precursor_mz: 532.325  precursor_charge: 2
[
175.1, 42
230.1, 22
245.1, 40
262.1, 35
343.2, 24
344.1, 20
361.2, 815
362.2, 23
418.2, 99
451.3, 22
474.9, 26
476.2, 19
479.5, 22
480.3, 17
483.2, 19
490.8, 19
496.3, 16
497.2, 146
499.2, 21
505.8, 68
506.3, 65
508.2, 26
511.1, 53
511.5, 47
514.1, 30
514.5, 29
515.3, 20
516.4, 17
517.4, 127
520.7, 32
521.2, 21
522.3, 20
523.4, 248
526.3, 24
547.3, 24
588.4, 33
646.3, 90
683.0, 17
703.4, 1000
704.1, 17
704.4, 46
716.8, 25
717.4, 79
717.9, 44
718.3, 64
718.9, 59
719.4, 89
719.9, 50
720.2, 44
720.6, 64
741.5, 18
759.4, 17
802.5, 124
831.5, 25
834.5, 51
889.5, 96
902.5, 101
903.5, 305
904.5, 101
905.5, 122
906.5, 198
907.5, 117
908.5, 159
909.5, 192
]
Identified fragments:
| m/z | ion |
|---|---|
| 175.1 | y1 |
| 262.1 | y2 |
| 361.2 | y3 |
| 547.3 | y5 |
| 646.3 | y6 |
| 418.2 | b1 |
| 517.4 | b2 |
| 588.4 | b3 |
| 703.4 | b4 |
| 802.5 | b5 |
| 889.5 | b6 |
| 245.1 | y2-NH3 |
| 343.2 | y3-H2O |
| 523.4 | precursor-H2O^2 |
| 362.2 | y3+i |
Proposed peptide: [TMTpro]-LVADVSR - 0.99
PTMs: a TMTpro tag on the N-terminus | Monoisotopic mass: 1062.6358 Da | Intensity explained: 50% | Protein: UDP-glucose 4-epimerase (KY5_0698, A0A291Q2K6) | Residues: 290-296 | Order taken from the database: none

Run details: The biological material was derived from Streptomyces formicae. Sample conditions: material: whole-cell biomass; medium: SFM agar; time: 5 days growth. Digestion protease: trypsin. The instrument in this experiment was Orbitrap Eclipse; ions were fragmented by CID. Fragment tolerance: 0.5 m/z.